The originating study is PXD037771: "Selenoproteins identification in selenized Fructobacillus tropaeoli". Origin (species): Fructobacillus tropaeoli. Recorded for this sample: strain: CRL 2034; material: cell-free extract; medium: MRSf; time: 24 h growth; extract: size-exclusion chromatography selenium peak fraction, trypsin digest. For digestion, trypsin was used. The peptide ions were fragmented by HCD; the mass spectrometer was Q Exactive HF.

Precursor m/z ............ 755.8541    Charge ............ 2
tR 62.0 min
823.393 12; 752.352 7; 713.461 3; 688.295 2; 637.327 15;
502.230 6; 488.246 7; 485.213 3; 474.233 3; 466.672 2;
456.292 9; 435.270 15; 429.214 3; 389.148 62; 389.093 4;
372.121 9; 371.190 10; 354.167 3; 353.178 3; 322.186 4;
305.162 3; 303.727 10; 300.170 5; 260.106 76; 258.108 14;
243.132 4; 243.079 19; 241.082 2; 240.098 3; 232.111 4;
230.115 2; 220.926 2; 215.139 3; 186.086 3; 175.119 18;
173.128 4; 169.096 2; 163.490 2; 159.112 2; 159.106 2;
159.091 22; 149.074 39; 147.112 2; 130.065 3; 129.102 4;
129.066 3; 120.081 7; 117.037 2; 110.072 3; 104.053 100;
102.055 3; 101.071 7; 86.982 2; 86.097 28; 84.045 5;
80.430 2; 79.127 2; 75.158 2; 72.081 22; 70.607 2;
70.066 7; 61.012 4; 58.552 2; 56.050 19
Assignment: MQELWADSDLFR (99%)
Modifications: none
Monoisotopic mass: 1509.6922 Da
Error: +0.9 ppm
Order taken from the database: M1-Q2, S8-D9
Matched peaks: 84.045 is E-H2O immonium, 86.097 is L/I immonium, 101.071 is Q immonium, 102.055 is E immonium, 104.053 is M immonium, 120.081 is F immonium, 159.091 is W immonium, 175.119 is y(1), 215.139 is int. EL-CO, 230.115 is int. QE-CO, 232.111 is a(2), 240.098 is int. QE-H2O, 243.079 is b(2)-NH3, 243.132 is int. EL, 258.108 is int. QE, 260.106 is b(2), 300.170 is int. LW, 305.162 is y(2)-NH3, 322.186 is y(2), 353.178 is int. QEL-H2O, 371.190 is int. QEL, 372.121 is b(3)-NH3, 389.148 is b(3), 429.214 is int. ELW, 435.270 is y(3), 474.233 is a(4), 502.230 is b(4), 637.327 is y(5), 752.352 is y(6), 823.393 is y(7)